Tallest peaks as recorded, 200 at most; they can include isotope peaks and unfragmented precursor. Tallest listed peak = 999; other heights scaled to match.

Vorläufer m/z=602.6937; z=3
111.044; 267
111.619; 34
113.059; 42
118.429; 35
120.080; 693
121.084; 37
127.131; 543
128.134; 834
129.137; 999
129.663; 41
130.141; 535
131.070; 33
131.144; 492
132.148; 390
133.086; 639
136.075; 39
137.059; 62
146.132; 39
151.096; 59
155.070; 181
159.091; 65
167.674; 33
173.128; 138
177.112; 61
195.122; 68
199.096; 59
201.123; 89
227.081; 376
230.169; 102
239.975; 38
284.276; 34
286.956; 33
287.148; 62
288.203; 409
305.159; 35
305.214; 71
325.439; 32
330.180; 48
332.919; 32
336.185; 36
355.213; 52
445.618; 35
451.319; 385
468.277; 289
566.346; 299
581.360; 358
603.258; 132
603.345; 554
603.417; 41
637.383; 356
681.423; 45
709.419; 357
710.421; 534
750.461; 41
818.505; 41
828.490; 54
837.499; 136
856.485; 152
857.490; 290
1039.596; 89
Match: (+304.21)-YIQFISLADK(+304.21)
How sure: 99%
Chemical formula: C73[13C]14H138N14[15N]4O22; Error: +0.5 ppm; Cleavages seen: 9 of 9; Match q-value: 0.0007; Neutral mass: 1805.059 Da
Matched peaks: 129.137 -> reporter | 128.134 -> reporter | 120.080 -> F immonium | 127.131 -> reporter | 130.141 -> reporter | 131.144 -> reporter | 132.148 -> reporter | 451.319 -> y1 | 581.360 -> b2 | 709.419 -> b3 | 637.383 -> y3 | 566.346 -> y2 | 468.277 -> b1 | 856.485 -> b4 | 173.128 -> IS-CO internal | 837.499 -> y5 | 201.123 -> IS internal | 305.214 -> whole tag | 828.490 -> a4 | 681.423 -> a3 | 750.461 -> y4 | 136.075 -> Y immonium | 121.084 -> F immonium iso1

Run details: Enzymatic digestion was performed using trypsin. Run on Orbitrap Exploris 480. Peaks come from MaxQuant's processed lists, in which most multiply charged fragments are given as 1+.